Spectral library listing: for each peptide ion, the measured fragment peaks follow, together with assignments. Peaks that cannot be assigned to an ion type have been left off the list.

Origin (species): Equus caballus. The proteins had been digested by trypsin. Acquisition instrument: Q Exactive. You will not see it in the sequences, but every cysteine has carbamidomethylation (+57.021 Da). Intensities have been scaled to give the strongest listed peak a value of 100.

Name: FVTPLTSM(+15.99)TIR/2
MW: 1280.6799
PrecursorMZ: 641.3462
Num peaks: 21
120.08 64 imm. F
175.12 11 y1
183.15 30 PL-CO internal
211.14 19 PL internal
219.15 100 a2
247.14 74 b2
312.19 9 TPL internal
348.19 17 b3
458.75 14 y8-H2O^2
467.75 55 y8^2
509.27 10 y9-H2O^2
518.28 18 y9^2
623.32 16 y5
660.36 18 y6-CH4SO
724.36 42 y6
773.45 8 y7-CH4SO
837.45 22 y7
870.50 60 y8-CH4SO
934.50 68 y8
971.55 27 y9-CH4SO
1035.55 24 y9
Confidence: 0.99

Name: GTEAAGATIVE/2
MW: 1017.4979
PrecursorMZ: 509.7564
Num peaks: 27
102.06 26 imm. E
130.05 31 y1-H2O
131.08 9 a2
141.07 16 b2-H2O
148.06 100 y1
159.08 14 b2
185.16 5 IV-CO internal
187.14 7 TI-CO internal
200.10 5 AAG internal
201.09 6 EA internal
212.10 13 GAT-H2O internal
213.16 6 IV internal
215.14 7 TI internal
230.11 10 GAT internal
247.13 53 y2
270.11 16 b3-H2O
288.12 8 b3
341.14 10 b4-H2O
343.20 6 GATI internal
359.16 7 b4
412.18 12 b5-H2O
430.19 9 b5
469.20 7 b6-H2O
540.24 7 b7-H2O
641.29 18 b8-H2O
659.30 4 b8
754.37 6 b9-H2O
Confidence: 0.99

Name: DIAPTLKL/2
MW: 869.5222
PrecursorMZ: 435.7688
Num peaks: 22
141.10 6 AP-CO internal
169.10 2 AP internal
181.10 6 PT-H2O internal
199.11 3 PT internal
201.12 100 a2
229.12 29 b2
242.19 7 y2-H2O
252.13 2 APT-H2O internal
260.20 11 y2
270.14 6 APT internal
286.19 9 y5^2
294.18 6 PTL-H2O internal
300.15 2 b3
312.19 3 PTL internal
373.28 4 y3
383.23 4 IAPT internal
440.29 5 PTLK internal
474.33 4 y4
553.37 2 y5-H2O
571.38 12 y5
624.41 2 y6-H2O
642.42 14 y6
Confidence: 0.99